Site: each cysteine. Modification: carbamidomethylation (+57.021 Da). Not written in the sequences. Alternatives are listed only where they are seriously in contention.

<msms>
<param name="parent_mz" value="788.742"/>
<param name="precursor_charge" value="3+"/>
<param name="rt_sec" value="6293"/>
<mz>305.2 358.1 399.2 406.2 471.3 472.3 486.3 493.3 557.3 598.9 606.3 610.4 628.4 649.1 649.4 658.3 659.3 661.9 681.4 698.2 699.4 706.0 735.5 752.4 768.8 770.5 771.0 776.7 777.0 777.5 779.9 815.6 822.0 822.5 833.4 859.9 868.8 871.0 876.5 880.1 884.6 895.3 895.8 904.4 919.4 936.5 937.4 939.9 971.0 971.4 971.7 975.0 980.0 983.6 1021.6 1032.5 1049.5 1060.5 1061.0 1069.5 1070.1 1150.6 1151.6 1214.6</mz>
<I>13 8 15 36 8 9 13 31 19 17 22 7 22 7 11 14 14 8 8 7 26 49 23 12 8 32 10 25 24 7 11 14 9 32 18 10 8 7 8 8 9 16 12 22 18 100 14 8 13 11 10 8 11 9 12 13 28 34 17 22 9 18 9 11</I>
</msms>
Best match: IITASAAAANSATATLNSELSTSAK, 99%
Modified residues: none
Calculated monoisotopic mass: 2363.2180 Da
Matched intensity: 77%
Protein: Uncharacterized protein (AB1Y20_003060, A0AB34JD70)
Species: Prymnesium parvum
Neutral mass: 2363.204 Da
What each peak is: 936.5 = y9+, 706.0 = b16-H2O++, 406.2 = y4+, 1060.5 = y23-H2O++, 822.5 = y8+, 770.5 = b9+, 493.3 = y5+, 1049.5 = y10+, 699.4 = b8+, 735.5 = y7+, 904.4 = y19++, 606.3 = y6+, 1069.5 = y23++, 628.4 = b7+, 557.3 = b6+, 833.4 = y17++, 1150.6 = y11+, 919.4 = y9-NH3+, 598.9 = b14-H2O++, 399.2 = b4+, 937.4 = y9+ M+1, 815.6 = b18++, 658.3 = b15++, 305.2 = y3+, 971.0 = b21-H2O++, 486.3 = b5+, 1032.5 = y10-NH3+, 1021.6 = b22-H2O++, 752.4 = b9-H2O+, 649.4 = b15-H2O++, 1214.6 = b14+, 980.0 = b21++, 884.6 = b10+, 983.6 = y21++, 1151.6 = y11+ M+1, 868.8 = y18++, 681.4 = b8-H2O+, 939.9 = y20++, 661.9 = y13++, 880.1 = b19++, 610.4 = b7-H2O+, 871.0 = b19-H2O++

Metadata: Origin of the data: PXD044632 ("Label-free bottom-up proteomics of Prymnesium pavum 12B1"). The biological source of the sample is Prymnesium parvum. The sample: strain: 12B1; material: lyophilized cell pellet; extract: tryptic peptides (urea/SDS lysate). Cleavage enzyme: trypsin. The mass spectrometer used was Orbitrap Fusion, with CID as the fragmentation method. The fragment scans are low resolution (about ±0.5 m/z).